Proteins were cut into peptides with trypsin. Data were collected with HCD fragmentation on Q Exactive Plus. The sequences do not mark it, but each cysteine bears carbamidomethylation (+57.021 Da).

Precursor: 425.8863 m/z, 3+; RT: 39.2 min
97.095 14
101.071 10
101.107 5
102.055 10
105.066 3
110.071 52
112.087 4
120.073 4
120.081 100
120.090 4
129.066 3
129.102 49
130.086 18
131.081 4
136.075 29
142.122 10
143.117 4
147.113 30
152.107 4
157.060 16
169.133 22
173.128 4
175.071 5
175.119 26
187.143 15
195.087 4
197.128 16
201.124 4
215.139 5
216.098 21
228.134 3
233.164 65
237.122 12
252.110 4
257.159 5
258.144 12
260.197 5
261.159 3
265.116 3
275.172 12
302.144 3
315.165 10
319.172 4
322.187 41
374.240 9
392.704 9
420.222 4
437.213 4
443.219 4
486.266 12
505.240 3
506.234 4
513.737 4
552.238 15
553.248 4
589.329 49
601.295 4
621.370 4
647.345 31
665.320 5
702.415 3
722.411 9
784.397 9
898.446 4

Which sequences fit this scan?
LTYNHGGITGSR
P(correct): 99%

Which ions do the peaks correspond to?
110.071  immonium H
112.087  immonium R-17
136.075  immonium Y
175.119  y1
187.143  a2
197.128  b2-18
215.139  b2
228.134  internal-GGI
252.110  internal-HGG
302.144  y3-17
319.172  y3
392.704  y8^2+
420.222  y4
647.345  y7
784.397  y8
898.446  y9

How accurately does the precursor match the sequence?
The error is +0.3 ppm relative to the theoretical m/z of 425.8862.

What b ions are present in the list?
b2.